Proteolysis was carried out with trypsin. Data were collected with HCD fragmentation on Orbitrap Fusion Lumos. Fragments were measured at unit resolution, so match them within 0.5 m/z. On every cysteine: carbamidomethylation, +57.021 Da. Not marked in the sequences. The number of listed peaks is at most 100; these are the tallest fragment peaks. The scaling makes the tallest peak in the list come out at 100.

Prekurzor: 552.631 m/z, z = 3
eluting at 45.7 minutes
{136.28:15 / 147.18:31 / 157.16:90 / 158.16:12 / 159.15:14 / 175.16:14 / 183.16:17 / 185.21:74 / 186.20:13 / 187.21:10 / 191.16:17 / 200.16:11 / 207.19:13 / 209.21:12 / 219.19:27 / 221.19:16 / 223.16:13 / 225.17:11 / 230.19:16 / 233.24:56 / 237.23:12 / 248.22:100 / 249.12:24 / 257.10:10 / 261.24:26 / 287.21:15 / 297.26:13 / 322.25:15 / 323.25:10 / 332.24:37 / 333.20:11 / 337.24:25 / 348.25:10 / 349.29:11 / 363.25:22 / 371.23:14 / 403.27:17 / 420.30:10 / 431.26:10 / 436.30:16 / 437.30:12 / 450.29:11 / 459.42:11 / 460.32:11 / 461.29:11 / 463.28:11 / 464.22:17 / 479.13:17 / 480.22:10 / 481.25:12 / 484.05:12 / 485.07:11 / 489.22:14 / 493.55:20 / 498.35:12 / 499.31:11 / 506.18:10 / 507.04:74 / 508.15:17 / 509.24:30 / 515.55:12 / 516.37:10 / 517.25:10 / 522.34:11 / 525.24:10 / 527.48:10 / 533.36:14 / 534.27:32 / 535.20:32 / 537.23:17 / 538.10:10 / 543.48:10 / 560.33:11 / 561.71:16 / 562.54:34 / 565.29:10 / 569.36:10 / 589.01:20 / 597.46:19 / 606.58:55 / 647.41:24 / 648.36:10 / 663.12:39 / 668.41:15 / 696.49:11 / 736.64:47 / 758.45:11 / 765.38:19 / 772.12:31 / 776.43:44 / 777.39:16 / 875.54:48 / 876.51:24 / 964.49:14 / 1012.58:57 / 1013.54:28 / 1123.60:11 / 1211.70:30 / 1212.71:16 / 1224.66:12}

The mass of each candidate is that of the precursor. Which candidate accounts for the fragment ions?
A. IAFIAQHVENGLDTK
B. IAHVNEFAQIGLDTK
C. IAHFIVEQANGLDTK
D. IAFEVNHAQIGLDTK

A (IAFIAQHVENGLDTK).

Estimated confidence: 0.99
Peak annotations:
147.18 y(1)
248.22 y(2)
363.25 y(3)
533.36 y(5)
647.41 y(6)
776.43 y(7)
875.54 y(8)
1012.58 y(9)
507.04 y(9)^2
1211.70 y(11)
606.58 y(11)^2
663.12 y(12)^2
736.64 y(13)^2
772.12 y(14)^2
185.21 b(2)
332.24 b(3)
562.54 b(10)^2
230.19 y(2)-18
157.16 a(2)
1123.60 b(10) or y(10)-17
648.36 y(6) 13C
777.39 y(7) 13C
876.51 y(8) 13C
1013.54 y(9) 13C
1212.71 y(11) 13C